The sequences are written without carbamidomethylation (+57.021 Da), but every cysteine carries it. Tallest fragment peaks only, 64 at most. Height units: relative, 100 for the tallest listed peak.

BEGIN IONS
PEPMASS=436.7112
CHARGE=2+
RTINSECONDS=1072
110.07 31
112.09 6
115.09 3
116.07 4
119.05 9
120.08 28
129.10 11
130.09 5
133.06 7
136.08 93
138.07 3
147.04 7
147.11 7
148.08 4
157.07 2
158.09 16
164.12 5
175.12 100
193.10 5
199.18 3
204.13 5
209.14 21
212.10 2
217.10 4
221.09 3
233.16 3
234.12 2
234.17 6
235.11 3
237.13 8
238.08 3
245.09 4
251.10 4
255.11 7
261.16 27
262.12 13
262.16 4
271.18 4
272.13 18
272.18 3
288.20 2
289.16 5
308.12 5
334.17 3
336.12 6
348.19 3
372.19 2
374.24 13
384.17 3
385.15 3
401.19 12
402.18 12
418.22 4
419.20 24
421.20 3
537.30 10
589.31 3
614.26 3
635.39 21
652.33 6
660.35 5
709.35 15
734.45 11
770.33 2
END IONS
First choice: YGN(deam)YIGGK
Match probability: 99%
Other contenders: -
Modified residues: deamidation on N3
Theoretical neutral mass: 871.4076 Da
Precursor error: +0.3 ppm
Explained intensity: 32%
Cleavages seen: 7 of 7
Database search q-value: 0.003
Measured neutral mass: 871.408 Da
Ion assignments: 147.11: y1 +K; 204.13: y2 +G; 261.16: y3 +G; 374.24: y4 +I; 537.30: y5 +Y; 652.33: y6 +N(deam); 709.35: y7 +G; 221.09: b2 +YG; 336.12: b3 +N(deam); 129.10: y1-18; 130.09: y1-17; 193.10: a2; 308.12: a3; 334.17: int. YIG; 136.08: imm(Y)

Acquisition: The protease used was trypsin. Setup: Q Exactive, HCD.